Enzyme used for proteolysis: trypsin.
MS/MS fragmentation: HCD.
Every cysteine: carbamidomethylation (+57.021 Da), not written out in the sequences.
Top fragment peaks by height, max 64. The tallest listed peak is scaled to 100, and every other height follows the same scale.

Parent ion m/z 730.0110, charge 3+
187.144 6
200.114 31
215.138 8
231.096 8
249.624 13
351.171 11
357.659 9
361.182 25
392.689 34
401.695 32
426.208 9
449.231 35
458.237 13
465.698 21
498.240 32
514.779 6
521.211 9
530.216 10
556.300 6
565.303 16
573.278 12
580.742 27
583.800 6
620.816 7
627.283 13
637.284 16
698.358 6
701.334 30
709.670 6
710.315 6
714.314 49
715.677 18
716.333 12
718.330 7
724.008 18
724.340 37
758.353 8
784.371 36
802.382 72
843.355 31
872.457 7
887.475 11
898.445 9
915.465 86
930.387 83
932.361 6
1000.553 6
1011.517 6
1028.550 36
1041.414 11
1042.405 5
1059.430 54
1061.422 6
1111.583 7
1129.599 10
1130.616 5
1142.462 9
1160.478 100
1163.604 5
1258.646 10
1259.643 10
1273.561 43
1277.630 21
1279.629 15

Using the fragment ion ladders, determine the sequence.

The precursor sits at m/z 730.0110 with charge 3+, so the neutral mass is 2187.011 Da.

y ions, from the C-terminus, starting at water plus a proton (19.018):
y? 361.182: +342.164 = a gap, perhaps R + W
y? 498.240: +137.058 = H
y? 627.283: +129.043 = E
y? 714.314: +87.031 = S
y? 843.355: +129.041 = E
y? 930.387: +87.032 = S
y? 1059.430: +129.043 = E
y? 1160.478: +101.048 = T
y? 1273.561: +113.083 = L/I
What is left from the last y ion to MH+: 914.46 = an open gap

b series, read from the N-terminus, starting from a proton (1.007):
b? 200.114: +199.107 = a gap, perhaps A + Q
b? 426.208: +226.094 = a gap, perhaps E + P
b? 573.278: +147.070 = F
b? 701.334: +128.056 = Q
b? 802.382: +101.048 = T
b? 915.465: +113.083 = L/I
b? 1028.550: +113.085 = L/I
b? 1129.599: +101.049 = T
b? 1258.646: +129.047 = E

From these steps alone: [199.107 Da][226.094 Da]FQTLLTESESEH[342.164 Da]. L is written for L/I.

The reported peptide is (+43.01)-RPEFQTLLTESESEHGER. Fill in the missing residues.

(+43.01)-R weighs 199.107, for the gap of 199.107.
PE weighs 226.095, for the gap of 226.094.
GER weighs 342.165, for the gap of 342.164.
The whole peptide comes to 2187.019 Da, against 2187.011 measured.

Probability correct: 99%
Peak labels:
* 187.144 = internal-TL-CO
* 200.114 = b1
* 215.138 = internal-TL
* 231.096 = internal-TE
* 249.624 = y4²⁺
* 351.171 = b5²⁺
* 357.659 = y6²⁺
* 361.182 = y3
* 392.689 = b6-H2O²⁺
* 401.695 = b6²⁺
* 426.208 = b3
* 449.231 = b7-H2O²⁺
* 458.237 = b7²⁺
* 465.698 = y8²⁺
* 498.240 = y4
* 514.779 = b8²⁺
* 521.211 = y9-H2O²⁺
* 530.216 = y9²⁺
* 556.300 = b9-H2O²⁺
* 565.303 = b9²⁺
* 573.278 = b4
* 580.742 = y10²⁺
* 620.816 = b10-H2O²⁺
* 627.283 = y5
* 637.284 = y11²⁺
* 701.334 = b5
* 714.314 = y6
* 724.008 = parent-H2O³⁺
* 724.340 = parent-NH3³⁺
* 784.371 = b6-H2O
* 802.382 = b6
* 843.355 = y7
* 887.475 = a7
* 898.445 = b7-NH3
* 915.465 = b7
* 930.387 = y8
* 1000.553 = a8
* 1011.517 = b8-NH3
* 1028.550 = b8
* 1041.414 = y9-H2O
* 1042.405 = y9-NH3
* 1059.430 = y9
* 1111.583 = b9-H2O
* 1129.599 = b9
* 1142.462 = y10-H2O
* 1160.478 = y10
* 1258.646 = b10
* 1259.643 = b10+i
* 1273.561 = y11